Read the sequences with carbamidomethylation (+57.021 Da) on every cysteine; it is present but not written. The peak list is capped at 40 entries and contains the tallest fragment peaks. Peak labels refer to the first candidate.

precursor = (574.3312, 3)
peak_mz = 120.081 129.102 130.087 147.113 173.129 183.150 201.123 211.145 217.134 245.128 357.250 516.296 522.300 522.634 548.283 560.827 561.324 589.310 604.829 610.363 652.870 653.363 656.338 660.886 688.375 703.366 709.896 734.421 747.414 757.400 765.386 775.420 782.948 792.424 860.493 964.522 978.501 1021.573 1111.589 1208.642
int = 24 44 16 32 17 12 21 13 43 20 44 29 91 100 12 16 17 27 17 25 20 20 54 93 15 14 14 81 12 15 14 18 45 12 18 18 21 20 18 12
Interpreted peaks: {"imm. F": 120.081, "a1": 129.102, "y1-NH3": 130.087, "y1": 147.113, "y3": 357.250, "y13³⁺": 522.300, "y13³⁺ isotope": 522.634, "y9²⁺": 560.827, "y9²⁺ isotope": 561.324, "y10²⁺": 610.363, "y11²⁺": 660.886, "y12²⁺": 734.421, "y13²⁺": 782.948, "y8": 1021.573}
Matches:
  [+43.0058]-LPFTVVHEREIPLK, probability 99%
Cleavages seen: 8 of 13
Neutral mass: 1719.972 Da

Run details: The origin of the sample is Homo sapiens. Conditions of this sample: strain: U2OS; treatment: untreated; time: 0 h; extract: His10-SUMO-2 conjugate purification (denaturing). Proteins were proteolysed with trypsin. Fragmentation was done with HCD.